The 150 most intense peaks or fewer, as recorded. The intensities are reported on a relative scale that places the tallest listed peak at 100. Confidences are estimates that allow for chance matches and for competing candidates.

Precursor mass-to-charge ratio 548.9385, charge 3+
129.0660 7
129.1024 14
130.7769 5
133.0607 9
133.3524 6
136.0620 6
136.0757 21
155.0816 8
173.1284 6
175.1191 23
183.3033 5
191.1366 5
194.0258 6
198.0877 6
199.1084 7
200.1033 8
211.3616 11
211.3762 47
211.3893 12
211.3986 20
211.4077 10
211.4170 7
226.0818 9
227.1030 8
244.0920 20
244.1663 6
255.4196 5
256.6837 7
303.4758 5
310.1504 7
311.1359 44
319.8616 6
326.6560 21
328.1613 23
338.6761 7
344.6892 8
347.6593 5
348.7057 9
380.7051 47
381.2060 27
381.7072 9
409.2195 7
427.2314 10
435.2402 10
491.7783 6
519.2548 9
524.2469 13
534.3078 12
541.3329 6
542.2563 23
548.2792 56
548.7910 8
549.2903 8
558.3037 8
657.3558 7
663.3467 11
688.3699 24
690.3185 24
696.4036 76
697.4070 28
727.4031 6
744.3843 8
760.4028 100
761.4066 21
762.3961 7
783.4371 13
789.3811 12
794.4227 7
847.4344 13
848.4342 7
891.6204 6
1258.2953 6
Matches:
- QAQVDQQSPEVLM(ox)R (confidence 0.99)
Mods: oxidation on M13; Calculated monoisotopic mass: 1643.7937 Da; Error: -0.0 ppm; Explained intensity: 50%; Bonds covered: 10 of 13; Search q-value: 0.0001; Protein match: Slr1276 protein (slr1276, P74188); Position in protein: 76-89; Species: Synechocystis sp.; Residues the ladder does not order: Q1-A2, L12-M13
Fragment ions: 175.12 -> y1, 435.24 -> y3, 534.31 -> y4, 663.35 -> y5, 760.40 -> y6, 380.71 -> y6^2+, 847.43 -> y7, 200.10 -> b2, 328.16 -> b3, 427.23 -> b4, 542.26 -> b5, 696.40 -> y6-CH4SO, 348.71 -> y6-CH4SO^2+, 783.44 -> y7-CH4SO, 310.15 -> b3-H2O, 311.14 -> b3-NH3, 409.22 -> b4-H2O, 524.25 -> b5-H2O, 381.21 -> y6^2+ 13C, 381.71 -> y6^2+ 13C2, 697.41 -> y6-CH4SO 13C, 761.41 -> y6 13C, 848.43 -> y7 13C

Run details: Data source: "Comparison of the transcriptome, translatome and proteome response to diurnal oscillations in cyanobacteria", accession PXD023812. Derived from Synechocystis sp. PCC 6803 substr. GT-I. Proteolysis: trypsin. Precursors were fragmented using HCD; instrument: Q Exactive HF.